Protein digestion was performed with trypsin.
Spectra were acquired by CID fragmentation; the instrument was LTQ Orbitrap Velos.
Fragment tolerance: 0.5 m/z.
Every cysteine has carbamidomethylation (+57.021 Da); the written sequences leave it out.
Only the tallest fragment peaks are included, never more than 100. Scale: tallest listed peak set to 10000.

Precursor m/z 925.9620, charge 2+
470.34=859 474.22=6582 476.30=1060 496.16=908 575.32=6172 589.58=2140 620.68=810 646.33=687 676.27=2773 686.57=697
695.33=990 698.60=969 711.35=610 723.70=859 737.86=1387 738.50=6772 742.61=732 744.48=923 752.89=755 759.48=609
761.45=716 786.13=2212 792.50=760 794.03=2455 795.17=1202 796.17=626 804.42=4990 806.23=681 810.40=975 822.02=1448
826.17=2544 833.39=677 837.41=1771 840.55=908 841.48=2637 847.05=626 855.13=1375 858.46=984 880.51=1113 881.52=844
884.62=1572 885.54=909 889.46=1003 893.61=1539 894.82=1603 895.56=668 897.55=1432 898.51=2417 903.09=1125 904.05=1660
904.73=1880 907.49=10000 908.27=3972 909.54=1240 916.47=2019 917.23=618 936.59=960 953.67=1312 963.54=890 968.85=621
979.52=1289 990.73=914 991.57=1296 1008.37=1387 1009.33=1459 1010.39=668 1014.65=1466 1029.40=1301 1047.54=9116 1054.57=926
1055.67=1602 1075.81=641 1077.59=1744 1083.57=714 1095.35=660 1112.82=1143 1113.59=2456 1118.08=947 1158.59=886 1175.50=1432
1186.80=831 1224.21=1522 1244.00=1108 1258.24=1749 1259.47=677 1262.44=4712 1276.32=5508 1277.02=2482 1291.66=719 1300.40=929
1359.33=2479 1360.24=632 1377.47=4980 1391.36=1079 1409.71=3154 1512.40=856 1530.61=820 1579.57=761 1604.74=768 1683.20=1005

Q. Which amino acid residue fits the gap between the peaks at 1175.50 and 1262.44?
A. Gap of 86.94 observed, consistent with residue mass 87.03 for serine (S).

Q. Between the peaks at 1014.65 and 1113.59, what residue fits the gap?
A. Delta = 98.94; match: valine (V) (residue mass 99.07).

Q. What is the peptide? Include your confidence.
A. AEQIFSQPLVYTPDDK - very strong, 99%

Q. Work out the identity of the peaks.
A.
y9: 1047.54
y6: 738.50
y4: 474.22
y5: 575.32
b7: 804.42
b12: 1377.47
y11: 1262.44
y12: 1409.71
b6: 676.27
y14^2: 826.17
b10: 1113.59
y7: 837.41
b9: 1014.65
y10: 1175.50
y10-NH3: 1158.59
y13-H2O^2: 752.89